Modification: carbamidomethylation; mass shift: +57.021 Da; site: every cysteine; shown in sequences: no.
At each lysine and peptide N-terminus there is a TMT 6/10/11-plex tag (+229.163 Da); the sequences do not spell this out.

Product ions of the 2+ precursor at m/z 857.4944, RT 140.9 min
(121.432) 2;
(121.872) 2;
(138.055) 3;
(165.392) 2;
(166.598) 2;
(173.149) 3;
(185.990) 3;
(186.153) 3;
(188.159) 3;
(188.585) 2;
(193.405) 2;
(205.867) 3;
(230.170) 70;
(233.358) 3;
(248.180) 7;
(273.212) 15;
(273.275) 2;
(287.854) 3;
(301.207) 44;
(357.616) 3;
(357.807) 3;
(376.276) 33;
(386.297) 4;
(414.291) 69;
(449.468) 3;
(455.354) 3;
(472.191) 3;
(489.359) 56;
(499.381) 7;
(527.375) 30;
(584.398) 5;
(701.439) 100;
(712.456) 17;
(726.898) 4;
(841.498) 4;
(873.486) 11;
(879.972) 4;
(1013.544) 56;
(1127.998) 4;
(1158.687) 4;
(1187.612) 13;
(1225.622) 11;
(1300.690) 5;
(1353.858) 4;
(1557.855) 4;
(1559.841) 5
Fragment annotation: 376.28 is y1+, 489.36 is y2+, 701.44 is y4+, 873.49 is y6+, 1187.61 is y9+, 1300.69 is y10+, 301.21 is b1+, 414.29 is b2+, 527.38 is b3+, 584.40 is b4+, 712.46 is b5+, 841.50 is b6+, 1013.54 is b8+, 1225.62 is b10+, 273.21 is a1+, 386.30 is a2+, 499.38 is a3+, 230.17 is whole tag
Matches:
1) ALIGQEGDPDLK (99%)
Theoretical neutral mass: 1712.9714 Da
Backbone bonds with an ion: 9 of 11
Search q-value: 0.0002
Organism: Homo sapiens
Neutral mass: 1712.974 Da

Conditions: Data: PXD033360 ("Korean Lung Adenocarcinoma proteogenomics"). The sample under study is from Homo sapiens. Conditions of this sample: material: lung tissue; clinical group: never-smoker lung adenocarcinoma without EGFR or ALK alteration; extract: tryptic peptides, high-pH reversed-phase fraction, global proteome; fraction: 13. Proteins were subjected to digestion with trypsin. Mass spectrometer Q Exactive, fragmentation HCD.